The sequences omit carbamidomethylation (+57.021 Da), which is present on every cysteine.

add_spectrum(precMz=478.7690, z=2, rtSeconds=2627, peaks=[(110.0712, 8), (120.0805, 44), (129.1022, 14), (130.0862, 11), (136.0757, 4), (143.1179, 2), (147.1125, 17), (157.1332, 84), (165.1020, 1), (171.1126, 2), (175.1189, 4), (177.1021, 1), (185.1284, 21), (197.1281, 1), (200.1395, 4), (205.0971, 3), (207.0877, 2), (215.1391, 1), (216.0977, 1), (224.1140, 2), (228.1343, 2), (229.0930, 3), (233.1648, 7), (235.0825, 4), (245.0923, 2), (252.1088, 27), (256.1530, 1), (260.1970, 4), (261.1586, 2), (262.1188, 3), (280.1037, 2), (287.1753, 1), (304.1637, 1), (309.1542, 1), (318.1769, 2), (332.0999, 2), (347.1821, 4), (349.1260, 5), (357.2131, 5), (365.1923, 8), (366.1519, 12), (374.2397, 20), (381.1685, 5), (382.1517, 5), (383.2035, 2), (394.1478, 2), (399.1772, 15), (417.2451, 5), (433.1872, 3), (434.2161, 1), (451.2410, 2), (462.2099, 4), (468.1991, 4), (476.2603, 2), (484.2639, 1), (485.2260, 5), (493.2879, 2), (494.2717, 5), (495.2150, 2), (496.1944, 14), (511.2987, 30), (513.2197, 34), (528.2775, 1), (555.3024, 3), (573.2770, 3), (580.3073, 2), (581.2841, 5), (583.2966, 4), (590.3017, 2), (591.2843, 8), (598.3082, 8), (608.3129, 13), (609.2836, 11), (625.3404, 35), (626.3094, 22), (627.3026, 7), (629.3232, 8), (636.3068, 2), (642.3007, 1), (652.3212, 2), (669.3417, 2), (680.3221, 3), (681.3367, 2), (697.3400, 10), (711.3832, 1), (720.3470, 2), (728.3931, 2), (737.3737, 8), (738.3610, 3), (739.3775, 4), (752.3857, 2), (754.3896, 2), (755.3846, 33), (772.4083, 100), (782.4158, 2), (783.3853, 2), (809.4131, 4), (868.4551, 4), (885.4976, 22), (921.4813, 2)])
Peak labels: 147.1125 = y1 +K, 260.1970 = y2 +I, 374.2397 = y3 +N, 511.2987 = y4 +H, 256.1530 = y4 2+, 625.3404 = y5 +N, 772.4083 = y6 +F, 885.4976 = y7 +L, 185.1284 = b2 +AL, 583.2966 = b5 +FNH, 697.3400 = b6 +N, 129.1022 = y1-H2O, 130.0862 = y1-NH3, 357.2131 = y3-NH3, 493.2879 = y4-H2O, 494.2717 = y4-NH3, 608.3129 = y5-NH3, 755.3846 = y6-NH3, 680.3221 = b6-NH3, 157.1332 = a2, 555.3024 = a5, 669.3417 = a6, 200.1395 = int(NI-CO), 224.1140 = int(NH-CO), 228.1343 = int(NI), 233.1648 = int(LF-CO), 252.1088 = int(NH), 261.1586 = int(LF), 262.1188 = int(FN), 365.1923 = int(HNI), 366.1519 = int(NHN), 399.1772 = int(FNH), 513.2197 = int(FNHN), 110.0712 = H immonium, 120.0805 = F immonium
Likeliest peptide: ALFNHNIK
Assignment confidence: high
Close rivals: none
Calculated mass: 955.5240 Da | Explained intensity: 73% | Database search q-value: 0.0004 | From protein: Uncharacterized protein (g.36718, A0A1B6GTQ0) | Precursor neutral mass: 955.523 Da | Termini: one end was not made by the enzyme

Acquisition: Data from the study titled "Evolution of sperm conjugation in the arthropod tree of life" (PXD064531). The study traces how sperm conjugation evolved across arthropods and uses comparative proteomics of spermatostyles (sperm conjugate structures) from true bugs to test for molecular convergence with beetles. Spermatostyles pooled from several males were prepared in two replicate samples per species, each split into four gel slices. Conditions of this sample: organism: Cuerna striata; material: spermatostyles (pooled from several males); extract: SDS-PAGE gel slice, in-gel tryptic digest; fraction: gel slice 3. The protease here was trypsin. These spectra were measured on Orbitrap Fusion Lumos.